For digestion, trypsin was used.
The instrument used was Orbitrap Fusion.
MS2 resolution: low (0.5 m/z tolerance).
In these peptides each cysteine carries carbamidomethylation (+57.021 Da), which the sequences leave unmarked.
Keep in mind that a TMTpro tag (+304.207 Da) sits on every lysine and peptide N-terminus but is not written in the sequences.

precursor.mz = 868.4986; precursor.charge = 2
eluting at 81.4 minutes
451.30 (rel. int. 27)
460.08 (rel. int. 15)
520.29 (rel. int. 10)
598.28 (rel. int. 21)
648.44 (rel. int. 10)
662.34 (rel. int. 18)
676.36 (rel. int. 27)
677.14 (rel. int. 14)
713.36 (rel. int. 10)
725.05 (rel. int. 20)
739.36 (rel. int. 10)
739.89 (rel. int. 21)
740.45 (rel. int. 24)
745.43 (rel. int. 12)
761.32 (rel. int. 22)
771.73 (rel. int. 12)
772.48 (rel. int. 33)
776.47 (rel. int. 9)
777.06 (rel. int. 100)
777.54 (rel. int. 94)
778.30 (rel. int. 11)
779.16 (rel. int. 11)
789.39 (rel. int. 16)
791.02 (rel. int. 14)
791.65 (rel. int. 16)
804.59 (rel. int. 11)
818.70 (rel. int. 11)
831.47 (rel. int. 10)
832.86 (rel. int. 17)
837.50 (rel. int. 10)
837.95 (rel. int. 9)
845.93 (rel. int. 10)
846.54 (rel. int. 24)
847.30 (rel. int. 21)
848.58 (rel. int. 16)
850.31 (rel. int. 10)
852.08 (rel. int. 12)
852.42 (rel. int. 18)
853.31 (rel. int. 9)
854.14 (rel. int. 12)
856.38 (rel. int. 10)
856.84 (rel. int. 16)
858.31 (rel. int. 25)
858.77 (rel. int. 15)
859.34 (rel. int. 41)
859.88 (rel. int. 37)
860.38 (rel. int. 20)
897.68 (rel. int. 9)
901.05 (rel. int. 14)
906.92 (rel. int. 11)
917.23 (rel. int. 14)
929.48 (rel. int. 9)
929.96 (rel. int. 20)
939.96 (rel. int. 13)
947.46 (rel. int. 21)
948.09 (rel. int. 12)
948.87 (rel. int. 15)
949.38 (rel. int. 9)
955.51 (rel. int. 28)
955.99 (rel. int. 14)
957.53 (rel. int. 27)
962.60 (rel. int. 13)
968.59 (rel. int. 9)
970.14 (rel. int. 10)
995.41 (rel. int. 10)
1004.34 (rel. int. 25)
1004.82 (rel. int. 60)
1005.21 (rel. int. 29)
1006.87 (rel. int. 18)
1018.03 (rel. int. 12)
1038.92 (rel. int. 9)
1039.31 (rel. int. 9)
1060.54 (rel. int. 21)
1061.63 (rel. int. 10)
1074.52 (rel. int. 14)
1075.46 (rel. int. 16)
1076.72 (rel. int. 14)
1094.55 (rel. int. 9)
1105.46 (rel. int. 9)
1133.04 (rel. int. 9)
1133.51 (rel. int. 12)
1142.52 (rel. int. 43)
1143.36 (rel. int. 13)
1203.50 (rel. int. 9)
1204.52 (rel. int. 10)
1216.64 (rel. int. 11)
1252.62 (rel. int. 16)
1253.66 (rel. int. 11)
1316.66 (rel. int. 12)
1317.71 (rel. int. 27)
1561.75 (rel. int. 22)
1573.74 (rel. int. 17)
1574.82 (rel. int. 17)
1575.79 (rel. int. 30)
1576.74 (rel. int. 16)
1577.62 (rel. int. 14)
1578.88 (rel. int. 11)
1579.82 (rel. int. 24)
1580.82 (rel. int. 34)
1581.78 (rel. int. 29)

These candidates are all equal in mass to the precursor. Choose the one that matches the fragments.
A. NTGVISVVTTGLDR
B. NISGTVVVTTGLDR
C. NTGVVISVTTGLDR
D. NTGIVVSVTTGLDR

Option: A; peptide: NTGVISVVTTGLDR. Count the b and y ions that match: 13 for A, 11 for B, 11 for C and 11 for D.

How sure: 99%
What each peak is: y4 460.08 | b2 520.29 | y6 662.34 | b4 676.36 | y7 761.32 | b5-NH3 772.48 | b5 789.39 | parent-H2O++ 859.34 | y9-H2O 929.48 | y9 947.46 | b7-H2O 957.53 | y10 1060.54 | y10 isotope 1061.63 | b8 1074.52 | y12 1216.64 | b11-NH3 1316.66 | y13 1317.71 | b13 1561.75